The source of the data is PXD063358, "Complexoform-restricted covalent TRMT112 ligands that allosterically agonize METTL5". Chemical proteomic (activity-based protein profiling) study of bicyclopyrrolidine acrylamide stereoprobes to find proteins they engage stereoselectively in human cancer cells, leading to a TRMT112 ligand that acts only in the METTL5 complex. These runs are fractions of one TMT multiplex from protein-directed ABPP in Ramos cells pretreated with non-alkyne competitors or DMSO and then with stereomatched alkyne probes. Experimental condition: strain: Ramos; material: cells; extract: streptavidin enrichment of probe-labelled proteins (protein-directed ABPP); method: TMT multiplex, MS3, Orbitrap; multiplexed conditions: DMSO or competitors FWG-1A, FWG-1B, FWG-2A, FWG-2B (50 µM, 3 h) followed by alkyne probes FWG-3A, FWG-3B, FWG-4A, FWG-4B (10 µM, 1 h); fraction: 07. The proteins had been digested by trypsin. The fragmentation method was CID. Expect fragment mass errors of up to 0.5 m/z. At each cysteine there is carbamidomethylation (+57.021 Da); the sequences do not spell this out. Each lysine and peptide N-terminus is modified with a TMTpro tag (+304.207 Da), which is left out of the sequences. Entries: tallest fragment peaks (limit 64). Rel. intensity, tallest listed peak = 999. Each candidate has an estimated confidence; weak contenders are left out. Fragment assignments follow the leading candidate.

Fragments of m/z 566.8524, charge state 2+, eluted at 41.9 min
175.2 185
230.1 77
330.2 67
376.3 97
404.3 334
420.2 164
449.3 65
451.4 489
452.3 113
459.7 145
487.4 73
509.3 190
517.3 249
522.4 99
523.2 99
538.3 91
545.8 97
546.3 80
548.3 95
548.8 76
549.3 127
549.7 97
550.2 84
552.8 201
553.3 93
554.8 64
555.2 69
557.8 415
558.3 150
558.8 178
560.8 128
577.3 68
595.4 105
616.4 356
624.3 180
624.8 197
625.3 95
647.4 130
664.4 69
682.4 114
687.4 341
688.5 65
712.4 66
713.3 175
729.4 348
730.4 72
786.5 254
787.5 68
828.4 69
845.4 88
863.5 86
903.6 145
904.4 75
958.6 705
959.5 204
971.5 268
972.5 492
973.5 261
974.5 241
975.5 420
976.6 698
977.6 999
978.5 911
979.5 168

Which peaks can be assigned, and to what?
y_1 175.2
y_3-NH3 330.2
a_1 376.3
b_1 404.3
b_2 or y_5 517.3
prec-H2O++ 557.8
y_6 616.4
b_4 687.4
b_4 13C 688.5
y_7-NH3 712.4
y_7 729.4
y_7 13C 730.4
b_5 786.5
b_5 13C 787.5
b_7 958.6
b_7 13C 959.5

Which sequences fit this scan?
VIVAVGDR
Certainty: 98%